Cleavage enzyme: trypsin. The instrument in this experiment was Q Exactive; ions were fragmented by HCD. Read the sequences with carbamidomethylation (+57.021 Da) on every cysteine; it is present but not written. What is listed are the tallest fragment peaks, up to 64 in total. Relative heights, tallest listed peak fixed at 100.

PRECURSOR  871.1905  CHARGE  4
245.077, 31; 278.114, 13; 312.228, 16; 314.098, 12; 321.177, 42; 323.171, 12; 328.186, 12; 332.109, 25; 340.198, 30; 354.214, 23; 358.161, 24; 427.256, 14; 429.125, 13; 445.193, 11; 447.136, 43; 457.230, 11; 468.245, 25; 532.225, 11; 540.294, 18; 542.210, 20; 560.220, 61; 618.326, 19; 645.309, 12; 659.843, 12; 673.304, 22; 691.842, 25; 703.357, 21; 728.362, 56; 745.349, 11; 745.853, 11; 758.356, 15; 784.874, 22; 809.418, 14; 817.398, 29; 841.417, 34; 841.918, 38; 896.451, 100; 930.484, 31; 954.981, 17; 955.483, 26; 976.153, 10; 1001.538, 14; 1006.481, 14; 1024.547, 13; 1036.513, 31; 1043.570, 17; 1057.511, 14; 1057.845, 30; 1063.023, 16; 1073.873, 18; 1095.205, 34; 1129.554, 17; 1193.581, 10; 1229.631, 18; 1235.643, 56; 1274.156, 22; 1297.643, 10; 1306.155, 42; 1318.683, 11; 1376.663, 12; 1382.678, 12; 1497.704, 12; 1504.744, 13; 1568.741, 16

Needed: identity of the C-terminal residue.
It is lysine (K).

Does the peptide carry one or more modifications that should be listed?
Yes, the peptide carries oxidation on M19.

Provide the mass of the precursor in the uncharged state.
3480.733 Da, found by subtracting 1.00728 from the m/z and multiplying the difference by 4.

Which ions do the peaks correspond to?
int(DE) (245.077); int(YN) (278.114); b3 (312.228); int(DES-H2O) (314.098); y3 (321.177); int(VLD) (328.186); int(DES) (332.109); int(PNK) (340.198); int(PKQ) (354.214); int(LDE) (358.161); b4 (427.256); int(LDES) (445.193); int(DESD) (447.136); int(VLDE) (457.230); y4 (468.245); int(PKQW) (540.294); y11++ (618.326); y12-CH4SO++ (659.843); y12++ (691.842); int(PKQWY) (703.357); y6 (728.362); b7 (758.356); y14++ (784.874); y15-CH4SO++ (809.418); int(PKQWYN) (817.398); y15++ (841.417); y15++ M+1 (841.918); y8 (896.451); y17++ (954.981); y17++ M+1 (955.483); y25+++ (976.153); y9 (1024.547); y18++ (1036.513); y27+++ (1057.511); y27+++ M+1 (1057.845); y28+++ (1095.205); y19++ (1129.554); y20++ (1193.581); y11 (1235.643); y22-CH4SO++ (1274.156); y22-NH3++ (1297.643); y22++ (1306.155); y12-CH4SO (1318.683); y12 (1382.678); y13 (1497.704); y14-CH4SO (1504.744); y14 (1568.741)

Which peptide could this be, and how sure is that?
VVLDESDIPKQWYNILADM[Oxidation]PNKPAPYFSSK [high, 99%]

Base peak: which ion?
The peak at m/z 896.451 is the ion y8, which here means the last 8 residues (PAPYFSSK), charge 1+.

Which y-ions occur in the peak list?
y3, y4, y6, y8, y9, y11, y12, y13, y14, y15, y17, y18, y19, y20, y22, y25, y27 and y28.

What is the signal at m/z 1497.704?
Peak m/z 1497.704 -> y13: the last 13 residues (DMPNKPAPYFSSK), charge 1+.

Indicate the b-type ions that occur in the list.
b3, b4 and b7.